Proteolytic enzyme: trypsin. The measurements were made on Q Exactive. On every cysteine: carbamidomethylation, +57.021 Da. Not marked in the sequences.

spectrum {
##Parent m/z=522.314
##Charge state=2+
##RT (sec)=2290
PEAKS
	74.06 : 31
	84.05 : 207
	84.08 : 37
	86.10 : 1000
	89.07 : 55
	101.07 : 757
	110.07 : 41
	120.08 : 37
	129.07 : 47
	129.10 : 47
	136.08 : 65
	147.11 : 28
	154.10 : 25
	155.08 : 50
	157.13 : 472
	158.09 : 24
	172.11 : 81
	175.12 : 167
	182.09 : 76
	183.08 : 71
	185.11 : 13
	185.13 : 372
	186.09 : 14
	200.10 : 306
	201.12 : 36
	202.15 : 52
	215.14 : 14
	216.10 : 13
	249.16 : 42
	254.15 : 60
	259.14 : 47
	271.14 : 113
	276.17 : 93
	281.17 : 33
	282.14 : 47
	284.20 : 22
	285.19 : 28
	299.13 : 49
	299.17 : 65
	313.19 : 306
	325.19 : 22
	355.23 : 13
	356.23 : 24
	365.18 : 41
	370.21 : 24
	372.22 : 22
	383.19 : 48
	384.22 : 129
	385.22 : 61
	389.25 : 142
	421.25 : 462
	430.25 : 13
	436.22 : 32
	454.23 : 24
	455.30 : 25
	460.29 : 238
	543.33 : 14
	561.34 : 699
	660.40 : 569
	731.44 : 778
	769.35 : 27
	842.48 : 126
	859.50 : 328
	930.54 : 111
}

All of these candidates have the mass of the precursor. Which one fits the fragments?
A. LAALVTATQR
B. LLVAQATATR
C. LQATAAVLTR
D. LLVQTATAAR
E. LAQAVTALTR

E, namely LAQAVTALTR.

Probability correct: 99%
Peak assignments: Imm-T 74.06, Imm-Q-NH3 84.05, Imm-L/I 86.10, Imm-Q 101.07, a2 157.13, y1-NH3 158.09, int(AQ-CO) 172.11, y1 175.12, b2 185.13, int(AQ) 200.10, int(VT) 201.12, int(LT) 215.14, y2-NH3 259.14, int(AQA) 271.14, y2 276.17, a3 285.19, int(QAV) 299.17, b3 313.19, a4 356.23, int(AQAV) 370.21, y3-NH3 372.22, b4 384.22, y3 389.25, y8-H2O^2 421.25, y8^2 430.25, y4 460.29, y5-H2O 543.33, y5 561.34, y6 660.40, y7 731.44, y8-NH3 842.48, y8 859.50, y9 930.54